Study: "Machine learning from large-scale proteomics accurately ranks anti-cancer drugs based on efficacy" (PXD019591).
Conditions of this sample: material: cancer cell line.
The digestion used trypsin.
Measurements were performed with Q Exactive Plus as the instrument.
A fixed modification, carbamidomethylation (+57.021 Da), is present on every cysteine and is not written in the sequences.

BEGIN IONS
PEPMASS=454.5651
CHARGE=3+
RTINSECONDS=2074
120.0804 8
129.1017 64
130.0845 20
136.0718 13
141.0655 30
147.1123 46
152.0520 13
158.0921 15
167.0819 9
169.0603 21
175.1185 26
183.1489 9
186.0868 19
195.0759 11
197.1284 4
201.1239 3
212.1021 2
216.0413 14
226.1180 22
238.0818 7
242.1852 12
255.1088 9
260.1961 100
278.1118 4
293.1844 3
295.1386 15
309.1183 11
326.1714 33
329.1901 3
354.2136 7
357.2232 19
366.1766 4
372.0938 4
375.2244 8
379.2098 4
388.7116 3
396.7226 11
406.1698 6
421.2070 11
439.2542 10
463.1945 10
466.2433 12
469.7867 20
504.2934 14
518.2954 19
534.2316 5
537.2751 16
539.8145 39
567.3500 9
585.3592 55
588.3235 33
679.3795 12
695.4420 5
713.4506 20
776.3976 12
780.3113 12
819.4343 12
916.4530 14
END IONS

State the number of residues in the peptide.
12 amino acid residues.

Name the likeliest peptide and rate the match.
ANAS(ph)PQKPLDLK
Chance of being right: 0.99
Competing matches: none

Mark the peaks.
129.10 is y_1-H2O+; 130.08 is y_1-NH3+; 147.11 is y_1+; 158.09 is a_2+; 169.06 is b_2-NH3+; 186.09 is b_2+; 226.12 is internal PQ; 242.19 is y_2-H2O+; 260.20 is y_2+; 293.18 is y_5++; 326.17 is internal PLD; 354.21 is internal PQK; 375.22 is y_3+; 439.25 is internal PLDL; 469.79 is y_8++; 504.29 is y_9-H3PO4++; 539.81 is y_10-H3PO4++; 567.35 is y_5-H2O+; 585.36 is y_5+; 679.38 is internal PQKPLD; 695.44 is y_6-H2O+; 713.45 is y_6+; 776.40 is b_8-H3PO4+

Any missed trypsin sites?
Missed cleavages: none.

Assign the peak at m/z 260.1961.
Ion: y_2+. m/z: 260.1961. Corresponds to the last 2 residues (LK), charge 1+.

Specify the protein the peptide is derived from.
Nuclear receptor corepressor 2 (NCOR2, Q9Y618), residues 953 to 964.